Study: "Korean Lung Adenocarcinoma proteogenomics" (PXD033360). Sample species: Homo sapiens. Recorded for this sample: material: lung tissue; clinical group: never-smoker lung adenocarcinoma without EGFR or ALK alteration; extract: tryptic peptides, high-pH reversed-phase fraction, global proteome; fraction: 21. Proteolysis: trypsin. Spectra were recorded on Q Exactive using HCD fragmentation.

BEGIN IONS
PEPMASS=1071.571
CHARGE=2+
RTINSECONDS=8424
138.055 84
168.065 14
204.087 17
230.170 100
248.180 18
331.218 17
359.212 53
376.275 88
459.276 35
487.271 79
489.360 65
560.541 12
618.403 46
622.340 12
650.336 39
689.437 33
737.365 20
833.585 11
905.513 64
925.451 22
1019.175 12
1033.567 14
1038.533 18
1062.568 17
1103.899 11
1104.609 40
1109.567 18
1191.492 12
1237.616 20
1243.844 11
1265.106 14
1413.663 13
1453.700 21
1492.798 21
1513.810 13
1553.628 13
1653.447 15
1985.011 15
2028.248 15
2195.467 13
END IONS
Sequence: [+229.1629]-EQYSTSLAQSEAELK[+229.1629]
ID confidence: very strong, 99%
Modified residues: a TMT 6/10/11-plex tag on the N-terminus and a TMT 6/10/11-plex tag on K15; Calculated monoisotopic mass: 2141.1258 Da; Bonds covered: 12 of 14; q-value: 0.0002; Protein's organism: Homo sapiens
Annotation:
- tag ion, 230.170
- a1, 331.218
- b1, 359.212
- y1, 376.275
- a2, 459.276
- b2, 487.271
- y2, 489.360
- y3, 618.403
- a3, 622.340
- b3, 650.336
- y4, 689.437
- b4, 737.365
- y6, 905.513
- b6, 925.451
- y7, 1033.567
- b7, 1038.533
- parent-H2O++, 1062.568
- y8, 1104.609
- b8, 1109.567
- b9, 1237.616
- b11, 1453.700
- y12, 1492.798